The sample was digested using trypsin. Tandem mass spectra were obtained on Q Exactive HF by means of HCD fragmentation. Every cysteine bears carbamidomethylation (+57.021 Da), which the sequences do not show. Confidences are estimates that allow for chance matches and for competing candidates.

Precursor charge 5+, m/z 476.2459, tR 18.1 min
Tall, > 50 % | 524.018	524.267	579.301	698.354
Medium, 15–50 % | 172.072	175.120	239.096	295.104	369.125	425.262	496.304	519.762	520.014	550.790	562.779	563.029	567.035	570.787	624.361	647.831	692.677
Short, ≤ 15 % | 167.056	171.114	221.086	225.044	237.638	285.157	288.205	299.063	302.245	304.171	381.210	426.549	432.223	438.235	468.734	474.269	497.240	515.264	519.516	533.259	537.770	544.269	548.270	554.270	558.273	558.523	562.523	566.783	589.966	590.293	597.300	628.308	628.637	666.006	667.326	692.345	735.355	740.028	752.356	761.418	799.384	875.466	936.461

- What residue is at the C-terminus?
  Arginine (R).

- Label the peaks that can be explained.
  175.120 y1+, 288.205 y2+, 425.262 y3+, 496.304 y4+, 624.361 y5+, 761.418 y6+, 381.210 y6++, 875.466 y7+, 438.235 y7++, 550.790 y9++, 579.301 y10++, 647.831 y11++, 432.223 y11+++, 698.354 y12++, 589.966 y15+++, 628.308 y16+++, 666.006 y17+++, 171.114 b2+, 285.157 b3+, 426.549 b12+++, 304.171 y5-NH3++, 570.787 y10-NH3++, 172.072 int GN, 597.300 int PLDRD, 628.637 y16+++ isotope

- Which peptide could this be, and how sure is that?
  1) IGNPLDRDTTHGPQNHQAHLR - 99%

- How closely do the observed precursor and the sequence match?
  The m/z calculates to 476.2432, so the error is +5.7 ppm.

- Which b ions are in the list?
  b2, b3 and b12.